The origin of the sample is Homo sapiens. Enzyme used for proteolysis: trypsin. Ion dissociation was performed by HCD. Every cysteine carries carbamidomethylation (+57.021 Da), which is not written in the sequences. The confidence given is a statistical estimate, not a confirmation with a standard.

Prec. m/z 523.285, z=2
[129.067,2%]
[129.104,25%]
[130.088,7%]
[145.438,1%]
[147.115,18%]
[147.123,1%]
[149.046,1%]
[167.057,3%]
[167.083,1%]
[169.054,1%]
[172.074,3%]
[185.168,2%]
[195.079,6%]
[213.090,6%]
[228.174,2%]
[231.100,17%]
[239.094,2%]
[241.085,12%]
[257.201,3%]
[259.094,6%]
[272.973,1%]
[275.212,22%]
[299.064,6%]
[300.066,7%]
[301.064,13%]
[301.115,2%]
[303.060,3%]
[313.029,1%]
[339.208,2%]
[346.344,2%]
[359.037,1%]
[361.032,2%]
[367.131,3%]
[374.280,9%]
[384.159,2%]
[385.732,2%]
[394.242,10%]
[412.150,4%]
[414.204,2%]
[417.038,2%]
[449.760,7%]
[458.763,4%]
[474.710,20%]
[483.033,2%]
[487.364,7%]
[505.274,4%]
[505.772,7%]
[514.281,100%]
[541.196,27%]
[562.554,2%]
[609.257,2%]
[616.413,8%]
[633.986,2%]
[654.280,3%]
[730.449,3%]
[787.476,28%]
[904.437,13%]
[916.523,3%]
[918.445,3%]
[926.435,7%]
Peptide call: EEGNELVKK
Probability correct: 0.99
Not ruled out: none found
Intensity explained: 71%
Cleavages seen: 8 of 8
Protein: Mitochondrial import receptor subunit TOM34 (TOMM34, Q15785)
Organism: Homo sapiens
Neutral mass: 1044.555 Da
Labelled peaks: 129.10 y1-H2O | 130.09 y1-NH3 | 147.12 y1 | 172.07 GN internal | 228.17 VK internal | 231.10 a2 | 241.09 b2-H2O | 257.20 y2-H2O | 259.09 b2 | 275.21 y2 | 301.12 EGN internal | 374.28 y3 | 385.73 y7-NH3++ | 394.24 y7++ | 412.15 b4-H2O | 414.20 GNEL internal | 449.76 y8-H2O++ | 458.76 y8++ | 487.36 y4 | 514.28 precursor-H2O++ | 541.20 b5-H2O | 616.41 y5 | 654.28 b6-H2O | 730.45 y6 | 787.48 y7 | 916.52 y8